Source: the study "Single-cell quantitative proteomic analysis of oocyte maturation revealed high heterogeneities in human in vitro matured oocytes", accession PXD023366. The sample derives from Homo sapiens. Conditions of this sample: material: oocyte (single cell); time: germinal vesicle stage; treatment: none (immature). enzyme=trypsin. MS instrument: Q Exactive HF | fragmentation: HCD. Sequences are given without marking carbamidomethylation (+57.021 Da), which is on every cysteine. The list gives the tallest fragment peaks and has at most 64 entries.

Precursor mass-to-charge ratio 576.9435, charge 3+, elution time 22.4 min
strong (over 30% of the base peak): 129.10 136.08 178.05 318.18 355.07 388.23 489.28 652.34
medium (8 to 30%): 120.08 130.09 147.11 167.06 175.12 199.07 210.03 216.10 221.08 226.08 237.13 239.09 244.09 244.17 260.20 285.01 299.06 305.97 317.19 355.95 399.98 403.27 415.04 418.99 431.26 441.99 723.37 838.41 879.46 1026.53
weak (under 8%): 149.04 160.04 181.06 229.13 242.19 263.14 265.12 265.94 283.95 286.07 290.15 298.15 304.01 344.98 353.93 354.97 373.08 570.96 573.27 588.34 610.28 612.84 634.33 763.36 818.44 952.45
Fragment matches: y1 at 175.12 | y3 at 317.19 | y4 at 388.23 | y5 at 489.28 | y6 at 652.34 | y7 at 723.37 | y8 at 838.41 | y9 at 952.45 | b2 at 244.09 | y2-NH3 at 229.13 | y6-H2O at 634.33 | b2-H2O at 226.08 | a2 at 216.10 | imm(Y) at 136.08
First choice: NEYKELNDAYTAAAR, almost certain
PTMs: none
Elemental formula: C74H113N21O27
Theoretical neutral mass: 1727.8115 Da
Cleavages seen: 9 of 14
Protein: NACHT, LRR and PYD domains-containing protein 9 (NLRP9, Q7RTR0)
Location: 130-144
Organism: Homo sapiens
Order not shown by the fragments: N1-E2, Y3-L6